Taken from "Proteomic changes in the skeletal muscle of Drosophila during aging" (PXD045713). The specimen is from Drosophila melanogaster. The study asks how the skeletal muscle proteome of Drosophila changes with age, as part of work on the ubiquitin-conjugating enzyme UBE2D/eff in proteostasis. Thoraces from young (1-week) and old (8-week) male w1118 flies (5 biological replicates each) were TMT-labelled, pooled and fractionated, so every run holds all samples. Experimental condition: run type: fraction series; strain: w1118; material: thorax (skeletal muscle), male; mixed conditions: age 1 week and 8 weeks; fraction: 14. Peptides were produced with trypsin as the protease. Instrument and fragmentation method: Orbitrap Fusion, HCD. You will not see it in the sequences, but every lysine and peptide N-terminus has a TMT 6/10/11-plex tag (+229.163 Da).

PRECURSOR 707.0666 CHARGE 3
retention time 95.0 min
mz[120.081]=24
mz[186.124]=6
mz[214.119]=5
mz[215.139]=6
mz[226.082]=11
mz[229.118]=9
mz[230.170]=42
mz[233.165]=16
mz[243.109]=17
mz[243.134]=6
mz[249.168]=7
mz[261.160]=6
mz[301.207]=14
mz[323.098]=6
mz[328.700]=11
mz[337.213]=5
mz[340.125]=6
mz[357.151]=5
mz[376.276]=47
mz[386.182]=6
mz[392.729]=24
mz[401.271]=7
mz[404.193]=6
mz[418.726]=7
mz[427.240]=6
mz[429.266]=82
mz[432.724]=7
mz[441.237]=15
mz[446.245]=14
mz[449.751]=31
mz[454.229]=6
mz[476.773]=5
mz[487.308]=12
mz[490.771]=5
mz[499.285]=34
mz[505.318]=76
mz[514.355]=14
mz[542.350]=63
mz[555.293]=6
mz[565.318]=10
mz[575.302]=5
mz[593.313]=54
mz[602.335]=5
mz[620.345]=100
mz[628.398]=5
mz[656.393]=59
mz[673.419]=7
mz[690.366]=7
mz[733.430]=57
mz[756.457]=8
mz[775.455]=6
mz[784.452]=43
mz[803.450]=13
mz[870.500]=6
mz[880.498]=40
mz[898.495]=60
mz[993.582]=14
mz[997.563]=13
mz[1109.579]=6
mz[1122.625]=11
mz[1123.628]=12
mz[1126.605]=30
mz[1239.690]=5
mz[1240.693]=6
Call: AQINQNVELFIDEK - firm
Matched intensity: 75%
Backbone bonds with an ion: 13 of 13
From protein: V-type proton ATPase subunit E (Vha26, P54611)
Location: 157-170
Protein's organism: Drosophila melanogaster
Neutral mass: 2118.178 Da
Annotated peaks:
mz[120.081]=24 "imm(F)"
mz[186.124]=6 "internal-NV-CO"
mz[214.119]=5 "internal-NV"
mz[215.139]=6 "internal-EL-CO"
mz[226.082]=11 "unassigned"
mz[229.118]=9 "internal-VE"
mz[230.170]=42 "intact tag"
mz[233.165]=16 "internal-LF-CO"
mz[243.109]=17 "internal-NQ"
mz[243.134]=6 "internal-EL"
mz[249.168]=7 "unassigned"
mz[261.160]=6 "internal-LF"
mz[301.207]=14 "b1"
mz[323.098]=6 "unassigned"
mz[328.700]=11 "unassigned"
mz[337.213]=5 "unassigned"
mz[340.125]=6 "unassigned"
mz[357.151]=5 "internal-NQN"
mz[376.276]=47 "y1"
mz[386.182]=6 "unassigned"
mz[392.729]=24 "unassigned"
mz[401.271]=7 "a2"
mz[404.193]=6 "unassigned"
mz[418.726]=7 "unassigned"
mz[427.240]=6 "unassigned"
mz[429.266]=82 "b2"
mz[432.724]=7 "unassigned"
mz[441.237]=15 "unassigned"
mz[446.245]=14 "unassigned"
mz[449.751]=31 "unassigned"
mz[454.229]=6 "unassigned"
mz[476.773]=5 "unassigned"
mz[487.308]=12 "y2-H2O"
mz[490.771]=5 "unassigned"
mz[499.285]=34 "unassigned"
mz[505.318]=76 "y2"
mz[514.355]=14 "a3"
mz[542.350]=63 "b3"
mz[555.293]=6 "unassigned"
mz[565.318]=10 "unassigned"
mz[575.302]=5 "unassigned"
mz[593.313]=54 "unassigned"
mz[602.335]=5 "y3-H2O"
mz[620.345]=100 "y3"
mz[628.398]=5 "a4"
mz[656.393]=59 "b4"
mz[673.419]=7 "unassigned"
mz[690.366]=7 "unassigned"
mz[733.430]=57 "y4"
mz[756.457]=8 "a5"
mz[775.455]=6 "unassigned"
mz[784.452]=43 "b5"
mz[803.450]=13 "unassigned"
mz[870.500]=6 "a6"
mz[880.498]=40 "y5"
mz[898.495]=60 "b6"
mz[993.582]=14 "y6"
mz[997.563]=13 "b7"
mz[1109.579]=6 "b8-NH3"
mz[1122.625]=11 "y7"
mz[1123.628]=12 "y7 isotope"
mz[1126.605]=30 "b8"
mz[1239.690]=5 "b9"
mz[1240.693]=6 "b9 isotope"